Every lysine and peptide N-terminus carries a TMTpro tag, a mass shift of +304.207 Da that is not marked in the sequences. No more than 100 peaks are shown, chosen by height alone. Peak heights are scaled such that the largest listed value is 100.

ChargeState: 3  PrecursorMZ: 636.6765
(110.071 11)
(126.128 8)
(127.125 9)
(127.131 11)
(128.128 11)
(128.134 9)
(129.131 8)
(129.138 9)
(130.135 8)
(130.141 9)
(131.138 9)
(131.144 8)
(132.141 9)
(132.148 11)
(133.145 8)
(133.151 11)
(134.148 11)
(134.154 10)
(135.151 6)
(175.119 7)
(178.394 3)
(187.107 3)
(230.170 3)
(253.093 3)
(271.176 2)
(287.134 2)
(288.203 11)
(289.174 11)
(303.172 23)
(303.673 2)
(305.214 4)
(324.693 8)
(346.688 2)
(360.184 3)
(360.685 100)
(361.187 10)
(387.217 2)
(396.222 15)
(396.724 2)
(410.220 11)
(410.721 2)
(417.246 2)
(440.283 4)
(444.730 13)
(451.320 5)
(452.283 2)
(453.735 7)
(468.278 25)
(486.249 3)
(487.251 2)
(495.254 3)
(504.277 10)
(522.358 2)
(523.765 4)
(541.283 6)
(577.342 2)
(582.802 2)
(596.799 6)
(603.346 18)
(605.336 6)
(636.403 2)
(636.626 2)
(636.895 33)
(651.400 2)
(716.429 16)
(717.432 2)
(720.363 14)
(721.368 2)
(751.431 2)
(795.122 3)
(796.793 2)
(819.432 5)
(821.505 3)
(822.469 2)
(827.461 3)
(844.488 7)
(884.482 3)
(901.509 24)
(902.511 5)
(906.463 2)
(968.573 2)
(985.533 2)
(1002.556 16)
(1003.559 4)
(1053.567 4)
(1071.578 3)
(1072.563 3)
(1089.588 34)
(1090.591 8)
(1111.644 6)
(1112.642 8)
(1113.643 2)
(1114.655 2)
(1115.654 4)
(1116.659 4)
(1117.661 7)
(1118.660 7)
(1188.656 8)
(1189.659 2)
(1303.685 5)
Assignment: YHDVSTGQLVSELR
Confidence: 0.99
Modified residues: only the fixed ones
Monoisotopic mass: 1907.0073 Da
Mass error: +0.2 ppm
Intensity explained: 79%
Bond coverage: 13 of 13
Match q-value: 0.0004
Source protein: U3 small nucleolar RNA-associated protein 7 (UTP7, P40055)
Protein's organism: Saccharomyces cerevisiae
Measured neutral mass: 1907.008 Da
Order not shown by the fragments: none
What each peak is: 110.071 Imm-H, 126.128 tag reporter, 127.125 tag reporter, 127.131 tag reporter, 128.128 tag reporter, 128.134 tag reporter, 129.131 tag reporter, 129.138 tag reporter, 130.135 tag reporter, 130.141 tag reporter, 131.138 tag reporter, 131.144 tag reporter, 132.141 tag reporter, 132.148 tag reporter, 133.145 tag reporter, 133.151 tag reporter, 134.148 tag reporter, 134.154 tag reporter, 135.151 tag reporter, 175.119 y1, 187.107 int. VS, 253.093 int. HD, 271.176 y2-NH3, 287.134 int. TGQ, 288.203 y2, 303.172 b2^2, 303.673 b2^2+i, 305.214 whole tag, 360.685 b3^2, 361.187 b3^2+i, 410.220 b4^2, 410.721 b4^2+i, 417.246 y3, 440.283 a1, 444.730 b5-H2O^2, 453.735 b5^2, 468.278 b1, 495.254 b6-H2O^2, 504.277 y4, 523.765 b7-H2O^2, 577.342 a2, 596.799 b8^2, 603.346 y5, 605.336 b2, 716.429 y6, 717.432 y6+i, 720.363 b3, 721.368 b3+i, 819.432 b4, 827.461 y7-NH3, 844.488 y7, 884.482 y8-NH3, 901.509 y8, 902.511 y8+i, 906.463 b5, 985.533 y9-NH3, 1002.556 y9, 1003.559 y9+i, 1071.578 y10-H2O, 1072.563 y10-NH3, 1089.588 y10, 1090.591 y10+i, 1188.656 y11, 1189.659 y11+i, 1303.685 y12

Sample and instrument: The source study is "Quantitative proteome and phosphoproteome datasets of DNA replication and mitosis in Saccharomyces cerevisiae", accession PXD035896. Organism(s): Saccharomyces cerevisiae. Recorded for this sample: strain: W303; material: cells; genotype: wild type; medium: YEPD (yeast extract, peptone, glucose); method: TMT isobaric labelling. Digestion enzyme: trypsin. Fragmentation was carried out by HCD.